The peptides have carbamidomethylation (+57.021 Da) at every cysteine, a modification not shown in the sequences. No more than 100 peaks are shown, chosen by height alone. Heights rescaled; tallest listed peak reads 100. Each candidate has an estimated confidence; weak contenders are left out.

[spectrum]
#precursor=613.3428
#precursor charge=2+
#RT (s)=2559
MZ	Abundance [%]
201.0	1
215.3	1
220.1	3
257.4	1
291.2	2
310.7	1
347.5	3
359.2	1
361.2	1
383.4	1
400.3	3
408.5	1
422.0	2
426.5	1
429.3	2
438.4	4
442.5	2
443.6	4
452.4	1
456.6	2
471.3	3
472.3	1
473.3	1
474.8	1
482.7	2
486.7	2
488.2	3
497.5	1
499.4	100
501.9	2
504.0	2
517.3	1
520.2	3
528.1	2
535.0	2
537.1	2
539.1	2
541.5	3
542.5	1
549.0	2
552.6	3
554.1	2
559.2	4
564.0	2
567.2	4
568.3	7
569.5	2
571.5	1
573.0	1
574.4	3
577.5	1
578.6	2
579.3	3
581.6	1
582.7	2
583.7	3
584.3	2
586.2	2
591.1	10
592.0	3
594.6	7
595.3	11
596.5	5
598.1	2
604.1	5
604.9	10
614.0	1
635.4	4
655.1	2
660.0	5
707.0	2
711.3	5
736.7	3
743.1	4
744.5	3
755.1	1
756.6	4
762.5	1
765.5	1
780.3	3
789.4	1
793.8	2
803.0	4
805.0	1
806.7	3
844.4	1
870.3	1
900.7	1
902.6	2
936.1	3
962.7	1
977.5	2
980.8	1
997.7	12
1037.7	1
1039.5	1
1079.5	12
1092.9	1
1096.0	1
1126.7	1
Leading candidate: DIPGVDAAQLVK
Match confidence: probable
Other contenders: none
Chemical formula: C54H92N14O18
Precursor error: -0.3 ppm
Share of listed intensity explained: 37%
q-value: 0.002
Measured neutral mass: 1224.671 Da
Stretches of unproven order: D1-I2, P3-V5, D6-V11
Peak annotations: 499.4: y10++; 997.7: y10+; 1079.5: b11+; 579.3: b6-H2O+; 744.5: y7+; 541.5: y5-NH3+; 542.5: y5-NH3+ iso1

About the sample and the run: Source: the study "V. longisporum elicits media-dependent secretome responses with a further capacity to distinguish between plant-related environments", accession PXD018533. Species: Verticillium longisporum. Sample conditions: strain: Vl43; material: culture supernatant (exoproteome); medium: simulated xylem medium; time: 4 days in test medium after 4 days pre-culture. The proteins were cleaved with trypsin. Which instrument and fragmentation? LTQ Orbitrap Velos and CID. Fragment m/z values are accurate only to about 0.5.